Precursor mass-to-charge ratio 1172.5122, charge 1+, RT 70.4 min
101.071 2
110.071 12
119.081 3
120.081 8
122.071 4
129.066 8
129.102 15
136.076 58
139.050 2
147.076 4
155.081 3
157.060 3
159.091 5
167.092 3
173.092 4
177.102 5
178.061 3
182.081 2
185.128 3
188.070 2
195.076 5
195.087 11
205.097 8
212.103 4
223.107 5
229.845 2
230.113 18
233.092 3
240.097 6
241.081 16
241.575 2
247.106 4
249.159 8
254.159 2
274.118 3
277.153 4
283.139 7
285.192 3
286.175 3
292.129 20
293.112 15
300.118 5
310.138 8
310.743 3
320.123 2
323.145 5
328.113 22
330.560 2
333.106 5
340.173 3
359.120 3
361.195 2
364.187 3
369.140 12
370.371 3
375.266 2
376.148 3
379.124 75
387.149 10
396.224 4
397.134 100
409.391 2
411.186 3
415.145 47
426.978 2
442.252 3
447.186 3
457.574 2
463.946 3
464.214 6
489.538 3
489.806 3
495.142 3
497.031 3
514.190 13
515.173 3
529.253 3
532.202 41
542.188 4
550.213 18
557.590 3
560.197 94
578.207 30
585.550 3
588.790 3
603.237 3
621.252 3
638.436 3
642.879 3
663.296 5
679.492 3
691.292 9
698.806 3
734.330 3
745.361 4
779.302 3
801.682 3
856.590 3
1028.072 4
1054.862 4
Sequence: (-17.03)-QESSYIATQY (0.99)
Chemical formula: C52H73N11O20
Theoretical neutral mass: 1171.5033 Da
Mass error: +1.4 ppm
Matched intensity: 39%
Cleavages seen: 8 of 9
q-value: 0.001
Measured neutral mass: 1171.505 Da
Residues the ladder does not order: Q1-E2
Ions assigned: 101.07 (immonium Q), 136.08 (immonium Y), 182.08 (y1), 241.08 (b2), 286.18 (IAT internal), 292.13 (y2-H2O), 300.12 (a3), 310.14 (y2), 328.11 (b3), 364.19 (SYI internal), 387.15 (a4), 411.19 (y3), 415.15 (b4), 464.21 (y4-H2O), 550.21 (a5), 560.20 (b5-H2O), 578.21 (b5), 663.30 (a6), 691.29 (b6)

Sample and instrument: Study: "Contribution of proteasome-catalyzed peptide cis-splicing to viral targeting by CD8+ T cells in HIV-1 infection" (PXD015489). The material is from Homo sapiens. Conditions of this sample: strain: C8166; material: T cell line cells; treatment: uninfected; extract: HLA class I-bound peptides (W6/32 immunoprecipitation). The spectra come from peptides that were not subjected to protease digestion. Data acquired on Orbitrap Fusion Lumos.